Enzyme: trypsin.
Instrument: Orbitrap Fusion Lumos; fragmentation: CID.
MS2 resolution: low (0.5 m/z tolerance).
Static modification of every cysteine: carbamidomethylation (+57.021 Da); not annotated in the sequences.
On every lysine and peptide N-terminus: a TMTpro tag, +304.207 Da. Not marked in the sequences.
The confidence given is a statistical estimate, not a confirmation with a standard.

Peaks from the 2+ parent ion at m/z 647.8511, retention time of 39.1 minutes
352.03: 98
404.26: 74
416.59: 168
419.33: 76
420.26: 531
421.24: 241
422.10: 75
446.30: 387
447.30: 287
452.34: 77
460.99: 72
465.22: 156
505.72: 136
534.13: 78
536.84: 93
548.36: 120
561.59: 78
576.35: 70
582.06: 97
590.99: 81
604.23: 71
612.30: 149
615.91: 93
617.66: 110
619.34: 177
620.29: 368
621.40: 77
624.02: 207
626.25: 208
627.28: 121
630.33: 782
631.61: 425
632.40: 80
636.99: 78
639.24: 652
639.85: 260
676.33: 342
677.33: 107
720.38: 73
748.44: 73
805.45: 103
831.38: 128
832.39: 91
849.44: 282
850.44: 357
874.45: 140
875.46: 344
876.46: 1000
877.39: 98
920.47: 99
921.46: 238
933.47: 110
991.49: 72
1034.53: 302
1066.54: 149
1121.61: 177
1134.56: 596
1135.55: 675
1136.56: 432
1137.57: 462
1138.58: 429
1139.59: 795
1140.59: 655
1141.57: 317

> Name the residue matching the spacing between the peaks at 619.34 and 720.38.
For a gap of 101.04, the match is threonine (T), with residue mass 101.05.

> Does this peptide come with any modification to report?
None.

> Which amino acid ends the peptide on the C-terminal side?
Arginine, written R.

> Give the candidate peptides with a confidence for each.
DAQTEALSR (prob. 0.95)

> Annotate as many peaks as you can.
[(446.30, "y4"), (676.33, "y6"), (875.46, "y8"), (420.26, "b1"), (619.34, "b3"), (720.38, "b4"), (849.44, "b5"), (920.47, "b6"), (831.38, "b5-H2O"), (639.24, "parent-H2O++"), (677.33, "y6 iso1")]

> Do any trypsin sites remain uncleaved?
None present.

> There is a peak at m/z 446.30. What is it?
m/z 446.30 is assigned as y4, that is, the last 4 residues (ALSR), charge 1+.

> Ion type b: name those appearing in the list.
b1, b3, b4, b5 and b6.